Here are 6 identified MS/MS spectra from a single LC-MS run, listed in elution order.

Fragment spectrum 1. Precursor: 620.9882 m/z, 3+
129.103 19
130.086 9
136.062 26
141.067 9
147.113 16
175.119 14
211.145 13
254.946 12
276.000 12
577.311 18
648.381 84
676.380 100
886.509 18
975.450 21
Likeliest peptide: YRISGVPIVNNEEDQK
Probability correct: 0.90
Monoisotopic mass: 1859.9377 Da
Protein: Inosine-5'-monophosphate dehydrogenase (guaB, P21879)
Protein positions: 118-133
Order not fixed by the main ion series: Y1-G5, P7-I8, V9-Q15
Peak identities: [(129.10, "y1-H2O"), (130.09, "y1-NH3"), (147.11, "y1"), (211.15, "PI internal"), (577.31, "b5"), (648.38, "a6"), (676.38, "b6"), (886.51, "b8"), (975.45, "y8")]

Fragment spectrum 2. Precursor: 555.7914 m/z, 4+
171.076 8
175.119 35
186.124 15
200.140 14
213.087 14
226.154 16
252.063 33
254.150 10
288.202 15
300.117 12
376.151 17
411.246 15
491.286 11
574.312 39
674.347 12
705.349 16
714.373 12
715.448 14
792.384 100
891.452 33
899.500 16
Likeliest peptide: GKPKPDYLISTEVSMYHVR
Probability correct: 0.90
Monoisotopic mass: 2219.1409 Da
Protein: Heme-degrading monooxygenase HmoA (hmoA, O31534)
Protein positions: 81-99
Order not fixed by the main ion series: G1-K2, P3-L8, I9-E12, H17-V18
Peak identities: [(175.12, "y1"), (186.12, "b2"), (213.09, "PD internal"), (226.15, "KP internal"), (376.15, "PDY internal"), (411.25, "y3"), (574.31, "y4"), (705.35, "y5"), (792.38, "y6"), (891.45, "y7"), (899.50, "b8")]

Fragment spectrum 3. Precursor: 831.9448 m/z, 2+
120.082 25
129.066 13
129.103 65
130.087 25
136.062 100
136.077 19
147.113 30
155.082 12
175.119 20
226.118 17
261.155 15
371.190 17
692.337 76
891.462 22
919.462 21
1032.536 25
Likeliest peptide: RSGLYDQVIEQLNK
Probability correct: 0.90
Monoisotopic mass: 1661.8737 Da
Protein: Probable NADH-dependent butanol dehydrogenase 1 (yugJ, O05239)
Protein positions: 44-57
Order not fixed by the main ion series: R1-D6, Q7-V8, E10-L12
Peak identities: [(129.10, "y1-H2O"), (130.09, "y1-NH3"), (136.08, "immonium Y"), (147.11, "y1"), (261.16, "y2"), (371.19, "IEQ internal"), (692.34, "b6"), (891.46, "a8"), (919.46, "b8"), (1032.54, "b9")]

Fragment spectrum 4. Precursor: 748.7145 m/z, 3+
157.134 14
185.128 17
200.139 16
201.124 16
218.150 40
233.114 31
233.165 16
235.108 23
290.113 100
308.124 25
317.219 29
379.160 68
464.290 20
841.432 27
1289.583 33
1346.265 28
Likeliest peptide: GSYAIALFDNDNRETIFVAK
Probability correct: 0.90
Monoisotopic mass: 2243.1222 Da
Protein: Glutamine--fructose-6-phosphate aminotransferase [isomerizing] (glmS, P0CI73)
Protein positions: 154-173
Order not fixed by the main ion series: G1-Y3, I5-A6, L7-I16, A19-K20
Peak identities: [(157.13, "AI-CO internal"), (185.13, "AI internal"), (200.14, "y2-H2O"), (201.12, "y2-NH3"), (218.15, "y2"), (235.11, "YA internal"), (290.11, "b3-H2O"), (308.12, "b3"), (317.22, "y3"), (379.16, "b4"), (464.29, "y4"), (841.43, "y14++")]

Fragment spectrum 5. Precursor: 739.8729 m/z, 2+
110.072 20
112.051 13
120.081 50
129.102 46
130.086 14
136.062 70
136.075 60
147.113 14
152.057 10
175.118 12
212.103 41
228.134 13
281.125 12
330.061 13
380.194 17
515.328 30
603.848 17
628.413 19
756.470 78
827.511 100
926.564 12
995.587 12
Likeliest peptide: SSPNS[Phospho]VAGALAGVLR
Probability correct: 0.95
Monoisotopic mass: 1477.7290 Da
Protein: Stage V sporulation protein S (spoVS, P45693)
Protein positions: 10-24
Order not fixed by the main ion series: S1-V6, G8-A9, A11-L14
Peak identities: [(175.12, "y1"), (212.10, "PN internal"), (228.13, "VAG internal"), (515.33, "y5"), (603.85, "y13-H3PO4++"), (628.41, "y6"), (756.47, "y8"), (827.51, "y9"), (995.59, "y11-H3PO4")]

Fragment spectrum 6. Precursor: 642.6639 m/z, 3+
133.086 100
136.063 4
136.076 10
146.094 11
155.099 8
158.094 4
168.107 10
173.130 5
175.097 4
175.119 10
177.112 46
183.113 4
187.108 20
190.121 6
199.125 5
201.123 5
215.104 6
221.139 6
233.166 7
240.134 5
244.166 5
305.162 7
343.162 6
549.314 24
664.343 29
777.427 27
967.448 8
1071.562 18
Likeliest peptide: DVQGQDVLFFIDNIFR
Probability correct: 0.90
Monoisotopic mass: 1924.9683 Da
Protein: ATP synthase subunit beta (atpD, P37809)
Protein positions: 241-256
Order not fixed by the main ion series: D1-V2, G4-L8, N13-F15
Peak identities: [(158.09, "y1-NH3"), (175.12, "y1"), (187.11, "a2"), (215.10, "b2"), (305.16, "y2-NH3"), (343.16, "b3"), (549.31, "y4"), (664.34, "y5"), (777.43, "y6"), (1071.56, "y8")]

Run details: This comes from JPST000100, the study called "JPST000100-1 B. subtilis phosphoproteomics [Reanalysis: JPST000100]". The sample originates from Bacillus subtilis. Sample conditions: extract: phosphopeptide enrichment. Proteolysis was carried out with trypsin. The instrument used was TripleTOF 5600.